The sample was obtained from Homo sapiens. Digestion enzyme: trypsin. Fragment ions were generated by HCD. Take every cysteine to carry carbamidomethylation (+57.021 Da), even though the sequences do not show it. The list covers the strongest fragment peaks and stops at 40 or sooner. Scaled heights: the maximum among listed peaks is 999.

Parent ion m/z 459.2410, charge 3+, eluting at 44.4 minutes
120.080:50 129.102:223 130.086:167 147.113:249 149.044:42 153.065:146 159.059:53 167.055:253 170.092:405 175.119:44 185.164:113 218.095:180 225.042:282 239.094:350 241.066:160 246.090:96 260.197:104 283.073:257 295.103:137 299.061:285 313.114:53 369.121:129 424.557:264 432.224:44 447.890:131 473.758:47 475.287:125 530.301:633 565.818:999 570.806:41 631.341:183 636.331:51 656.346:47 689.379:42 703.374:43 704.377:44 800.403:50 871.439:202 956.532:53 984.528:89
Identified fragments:
129.102	y1-H2O
130.086	y1-NH3
147.113	y1
218.095	a2
246.090	b2
260.197	y2
473.758	y7²⁺
475.287	y4
530.301	y8²⁺
565.818	y9²⁺
631.341	y10²⁺
Peptide call: NMALRWETNIK, probability 99%
Precursor error: -4.8 ppm
Bond coverage: 7 of 10
Protein's organism: Homo sapiens
Residues the ladder does not order: R5-E7, T8-N9